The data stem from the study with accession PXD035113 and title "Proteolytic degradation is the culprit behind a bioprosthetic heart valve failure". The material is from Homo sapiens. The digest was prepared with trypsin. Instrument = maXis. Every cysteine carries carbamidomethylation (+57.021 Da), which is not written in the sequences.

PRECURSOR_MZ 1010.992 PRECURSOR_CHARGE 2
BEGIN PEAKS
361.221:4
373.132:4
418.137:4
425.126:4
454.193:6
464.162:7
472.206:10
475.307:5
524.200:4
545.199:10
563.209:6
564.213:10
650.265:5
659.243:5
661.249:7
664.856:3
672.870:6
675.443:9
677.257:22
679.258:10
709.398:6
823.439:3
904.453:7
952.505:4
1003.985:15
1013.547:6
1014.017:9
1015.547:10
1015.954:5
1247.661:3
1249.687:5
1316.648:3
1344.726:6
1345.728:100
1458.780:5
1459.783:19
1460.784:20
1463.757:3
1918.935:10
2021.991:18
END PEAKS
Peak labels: y3+ +VSR at 361.22, y11+ at 1247.66, y12+ +P at 1344.73, y12++ at 672.87, y13+ +N at 1458.78, b5+ at 563.21, b6+ +N at 677.26, b5-H2O+ at 545.20, b6-H2O+ at 659.24
Call: DTSCVNPPTVQNAYIVSR
P(correct): 0.60
Lower-ranked matches: none of these - 0.40